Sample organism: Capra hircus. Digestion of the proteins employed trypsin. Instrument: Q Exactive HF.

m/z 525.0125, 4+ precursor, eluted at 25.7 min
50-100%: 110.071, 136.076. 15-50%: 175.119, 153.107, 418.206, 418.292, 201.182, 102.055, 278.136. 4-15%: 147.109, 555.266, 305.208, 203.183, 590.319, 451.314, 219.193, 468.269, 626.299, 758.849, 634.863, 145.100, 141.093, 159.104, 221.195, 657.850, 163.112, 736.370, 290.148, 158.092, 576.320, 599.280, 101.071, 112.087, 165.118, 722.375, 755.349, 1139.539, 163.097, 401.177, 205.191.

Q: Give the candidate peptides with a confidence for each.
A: (+304.21)-IYPSREEYEAHQDR
Confidence: very high

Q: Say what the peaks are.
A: 175.119 -> y1+ +R, 290.148 -> y2+ +D, 418.206 -> y3+ +Q, 555.266 -> y4+ +H, 278.136 -> y4++, 626.299 -> y5+ +A, 755.349 -> y6+ +E, 758.849 -> y12++, 418.292 -> b1+ +(+304.21)-I, 590.319 -> b7++, 736.370 -> b9++ +YE, 158.092 -> y1-NH3+, 401.177 -> y3-NH3+, 599.280 -> int(PSREE), 101.071 -> Q immonium, 102.055 -> E immonium, 110.071 -> H immonium, 112.087 -> R-NH3 immonium, 136.076 -> Y immonium

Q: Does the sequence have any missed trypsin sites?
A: 1 skipped, after R5.

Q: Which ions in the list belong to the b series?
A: b1, b7 and b9.

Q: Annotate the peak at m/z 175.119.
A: m/z 175.119 corresponds to y1+, i.e. the last residue (R), charge 1+.